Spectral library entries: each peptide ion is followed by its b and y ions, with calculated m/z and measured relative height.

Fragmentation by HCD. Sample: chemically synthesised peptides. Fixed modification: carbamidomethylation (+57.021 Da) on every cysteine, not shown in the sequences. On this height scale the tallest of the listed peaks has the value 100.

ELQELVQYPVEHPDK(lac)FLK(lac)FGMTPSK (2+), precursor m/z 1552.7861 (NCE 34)
147.113 : 14 y(1)
234.145 : 29 y(2)
243.134 : 16 b(2)
331.198 : 100 y(3)
371.193 : 39 b(3)
432.245 : 33 y(4)
500.235 : 58 b(4)
613.319 : 33 b(5)
620.307 : 29 y(6)
712.388 : 32 b(6)
767.376 : 35 y(7)
1639.840 : 24 y(13)

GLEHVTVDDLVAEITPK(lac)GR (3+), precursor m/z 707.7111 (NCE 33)
171.113 : 7 b(2)
175.119 : 9 y(1)
232.140 : 7 y(2)
265.158 : 18 y(4)^2
300.155 : 5 b(3)
315.682 : 7 y(5)^2
372.224 : 3 y(6)^2
426.217 : 3 b(8)^2
432.257 : 5 y(3)
437.214 : 8 b(4)
483.730 : 10 b(9)^2
529.309 : 100 y(4)
536.283 : 25 b(5)
540.272 : 15 b(10)^2
589.806 : 6 b(11)^2
625.325 : 3 b(12)^2
630.357 : 93 y(5)
637.330 : 11 b(6)
736.399 : 13 b(7)
743.441 : 67 y(6)
796.912 : 2 b(15)^2
851.426 : 9 b(8)
872.484 : 52 y(7)
943.521 : 90 y(8)
966.453 : 85 b(9)
1042.589 : 10 y(9)
1079.537 : 93 b(10)
1178.605 : 16 b(11)
1249.642 : 7 b(12)
1378.685 : 9 b(13)

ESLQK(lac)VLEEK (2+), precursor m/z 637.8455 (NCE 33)
147.113 : 43 y(1)
217.082 : 20 b(2)
276.155 : 47 y(2)
330.166 : 7 b(3)
405.198 : 31 y(3)
409.237 : 2 y(6)^2
458.225 : 5 b(4)
473.266 : 9 y(7)^2
500.271 : 5 b(8)^2
518.282 : 85 y(4)
529.808 : 3 y(8)^2
617.350 : 75 y(5)
658.341 : 5 b(5)
757.409 : 2 b(6)
817.467 : 100 y(6)
945.525 : 50 y(7)
1058.609 : 18 y(8)
1145.641 : 6 y(9)

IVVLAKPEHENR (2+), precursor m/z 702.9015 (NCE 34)
175.119 : 11 y(1)
213.160 : 62 b(2)
289.162 : 11 y(2)
312.228 : 43 b(3)
391.183 : 5 y(6)^2
418.204 : 2 y(3)
425.312 : 7 b(4)
455.230 : 9 y(7)^2
490.749 : 5 y(8)^2
496.349 : 4 b(5)
547.291 : 9 y(9)^2
555.263 : 11 y(4)
596.825 : 18 y(10)^2
646.359 : 7 y(11)^2
781.359 : 100 y(6)
909.454 : 30 y(7)
980.491 : 43 y(8)
1093.575 : 30 y(9)
1116.641 : 3 b(10)
1192.643 : 26 y(10)

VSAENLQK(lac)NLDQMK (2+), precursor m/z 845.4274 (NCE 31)
147.113 : 50 y(1)
187.108 : 41 b(2)
258.145 : 20 b(3)
278.153 : 39 y(2)
387.187 : 52 b(4)
406.212 : 30 y(3)
471.748 : 6 b(8)^2
474.745 : 5 y(7)^2
501.230 : 11 b(5)
521.239 : 75 y(4)
538.774 : 3 y(8)^2
595.316 : 7 y(9)^2
614.314 : 27 b(6)
634.323 : 45 y(5)
742.373 : 6 b(7)
748.366 : 75 y(6)
752.377 : 3 y(12)^2
772.375 : 5 b(13)^2
948.482 : 96 y(7)
1056.532 : 4 b(9)
1076.541 : 100 y(8)
1169.616 : 4 b(10)
1189.625 : 50 y(9)
1303.667 : 39 y(10)
1432.710 : 24 y(11)
1503.747 : 9 y(12)

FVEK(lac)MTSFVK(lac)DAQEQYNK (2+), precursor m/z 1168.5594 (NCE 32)
147.113 : 26 y(1)
247.144 : 64 b(2)
261.156 : 65 y(2)
376.187 : 59 b(3)
424.219 : 37 y(3)
552.278 : 43 y(4)
576.303 : 100 b(4)
598.283 : 9 y(9)^2
671.342 : 6 b(10)^2
681.320 : 23 y(5)
707.343 : 19 b(5)
809.379 : 29 y(6)
815.391 : 10 y(13)^2
828.403 : 5 b(13)^2
880.416 : 31 y(7)
880.912 : 7 y(14)^2
995.443 : 75 y(8)
1045.491 : 11 y(16)^2
1195.559 : 79 y(9)
1294.627 : 38 y(10)
1441.696 : 37 y(11)
1456.703 : 24 b(11)
1528.728 : 52 y(12)
1629.776 : 29 y(13)
1760.816 : 21 y(14)

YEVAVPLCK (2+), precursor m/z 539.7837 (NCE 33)
147.113 : 5 y(1)
259.144 : 1 y(4)^2
293.113 : 52 b(2)
307.143 : 27 y(2)
308.678 : 1 y(5)^2
392.182 : 9 b(3)
420.228 : 4 y(3)
463.219 : 5 b(4)
517.280 : 100 y(4)
562.287 : 1 b(5)
616.349 : 15 y(5)
687.386 : 21 y(6)
786.454 : 29 y(7)
915.497 : 7 y(8)

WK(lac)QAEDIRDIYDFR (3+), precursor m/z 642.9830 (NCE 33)
175.119 : 14 y(1)
322.187 : 100 y(2)
387.203 : 11 b(2)
515.261 : 3 b(3)
549.291 : 35 y(8)^2
600.278 : 2 y(4)
606.804 : 3 y(9)^2
671.325 : 2 y(10)^2
706.844 : 13 y(11)^2
713.362 : 5 y(5)
770.873 : 31 y(12)^2
828.389 : 4 y(6)
830.368 : 1 b(6)
870.931 : 28 y(13)^2

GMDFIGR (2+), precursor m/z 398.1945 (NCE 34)
175.119 : 80 y(1)
189.069 : 32 b(2)
232.140 : 29 y(2)
304.096 : 10 b(3)
345.224 : 43 y(3)
492.293 : 77 y(4)
607.320 : 100 y(5)

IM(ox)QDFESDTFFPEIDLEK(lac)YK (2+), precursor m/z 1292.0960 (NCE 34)
147.113 : 11 y(1)
261.127 : 43 b(2)
510.292 : 31 y(3)
639.335 : 33 y(4)
752.419 : 30 y(5)
867.446 : 42 y(6)
980.530 : 17 y(7)
1206.625 : 100 y(9)
1353.694 : 38 y(10)

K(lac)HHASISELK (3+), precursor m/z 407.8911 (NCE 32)
147.113 : 100 y(1)
238.124 : 25 b(3)^2
260.197 : 90 y(2)
273.643 : 20 b(4)^2
295.181 : 5 y(5)^2
317.159 : 41 b(5)^2
338.182 : 37 b(2)
338.697 : 1 y(6)^2
373.701 : 6 b(6)^2
389.239 : 16 y(3)
417.217 : 31 b(7)^2
442.745 : 11 y(8)^2
475.241 : 51 b(3)
476.271 : 72 y(4)
481.738 : 11 b(8)^2
511.275 : 20 y(9)^2
538.280 : 6 b(9)^2
546.278 : 13 b(4)
589.356 : 27 y(5)
633.310 : 28 b(5)
676.388 : 33 y(6)
746.394 : 8 b(6)
747.425 : 9 y(7)
833.426 : 5 b(7)
884.484 : 2 y(8)
962.469 : 7 b(8)

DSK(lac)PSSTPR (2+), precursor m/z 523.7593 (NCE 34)
175.119 : 3 y(1)
203.066 : 1 b(2)
272.172 : 3 y(2)
322.672 : 4 y(6)^2
373.219 : 1 y(3)
403.182 : 12 b(3)
422.730 : 5 y(7)^2
460.251 : 2 y(4)
547.283 : 7 y(5)
644.336 : 100 y(6)
844.452 : 2 y(7)

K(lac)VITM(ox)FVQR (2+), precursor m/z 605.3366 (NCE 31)
175.119 : 93 y(1)
300.192 : 73 b(2)
303.178 : 21 y(2)
399.202 : 6 y(6)^2
402.246 : 19 y(3)
413.276 : 12 b(3)
549.314 : 28 y(4)
661.359 : 2 b(5)
696.350 : 24 y(5)
797.397 : 48 y(6)
808.427 : 4 b(6)
910.482 : 100 y(7)
1009.550 : 18 y(8)
1035.554 : 2 b(8)

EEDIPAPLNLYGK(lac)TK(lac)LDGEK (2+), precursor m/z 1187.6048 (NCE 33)
147.113 : 42 y(1)
259.092 : 36 b(2)
333.177 : 54 y(3)
374.119 : 100 b(3)
448.204 : 43 y(4)
561.288 : 31 y(5)
761.404 : 57 y(6)
862.452 : 68 y(7)
1119.589 : 85 y(9)
1282.652 : 47 y(10)